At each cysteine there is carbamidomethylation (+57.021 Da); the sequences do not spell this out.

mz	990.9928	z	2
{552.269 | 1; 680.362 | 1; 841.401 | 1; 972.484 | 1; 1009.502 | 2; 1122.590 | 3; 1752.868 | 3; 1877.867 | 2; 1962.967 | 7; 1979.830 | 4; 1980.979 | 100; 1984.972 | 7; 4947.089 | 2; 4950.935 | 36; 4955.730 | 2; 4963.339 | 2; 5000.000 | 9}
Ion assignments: 552.27 is y4 | 680.36 is y5 +K | 1009.50 is y8 +SNQ | 1122.59 is y9 +L | 1752.87 is y15 | 972.48 is b9 | 841.40 is b8-18 | 1980.98 is precursor
Best candidate: EVTEAESLLSNQKEEFK
ID confidence: strong
Other candidates: -
Modifications: none
Monoisotopic mass: 1979.9688 Da
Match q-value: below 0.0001
Neutral mass: 1979.971 Da

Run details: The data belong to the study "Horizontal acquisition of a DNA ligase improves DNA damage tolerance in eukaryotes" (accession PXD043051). Material from Adineta vaga was analysed. Conditions of this sample: material: whole animal soluble protein extract. Proteins were proteolysed with trypsin. The instrument was timsTOF Pro.